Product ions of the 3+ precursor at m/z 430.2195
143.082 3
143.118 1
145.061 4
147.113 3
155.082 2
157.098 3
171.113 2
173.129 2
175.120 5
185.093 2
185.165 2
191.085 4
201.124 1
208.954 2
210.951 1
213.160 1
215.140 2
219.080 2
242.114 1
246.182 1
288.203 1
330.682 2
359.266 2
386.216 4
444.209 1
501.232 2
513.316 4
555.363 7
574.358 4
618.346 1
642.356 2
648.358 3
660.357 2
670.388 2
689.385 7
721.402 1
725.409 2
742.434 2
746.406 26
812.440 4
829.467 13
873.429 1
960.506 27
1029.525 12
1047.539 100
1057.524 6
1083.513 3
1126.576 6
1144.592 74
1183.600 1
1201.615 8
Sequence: SGPSMSSLRPNR 99%
Elemental formula: C51H89N19O18S | Explained intensity: 74% | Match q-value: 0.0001 | Measured neutral mass: 1287.637 Da | Stretches of unproven order: S7-R9, P10-N11
Assignments: [(175.120, "y1"), (386.216, "y3"), (742.434, "y6"), (829.467, "y7"), (960.506, "y8"), (1047.539, "y9"), (1144.592, "y10"), (1201.615, "y11"), (145.061, "b2"), (242.114, "b3"), (725.409, "y6-NH3"), (812.440, "y7-NH3"), (1029.525, "y9-H2O"), (1126.576, "y10-H2O"), (1183.600, "y11-H2O"), (155.082, "int GP"), (157.098, "int PS-CO"), (173.129, "int SL-CO"), (185.093, "int PS"), (191.085, "int SM-CO"), (201.124, "int SL"), (219.080, "int SM")]

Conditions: Biological source: Mus musculus. Recorded for this sample: material: RNA pull-down eluate from differentiated neuronal cell lysate; extract: desthiobiotinylated RNA affinity purification. Protein cleavage by trypsin. The mass spectrometer was Q Exactive HF. Processing: isotope clusters collapsed and converted to charge 1; other peaks left as measured.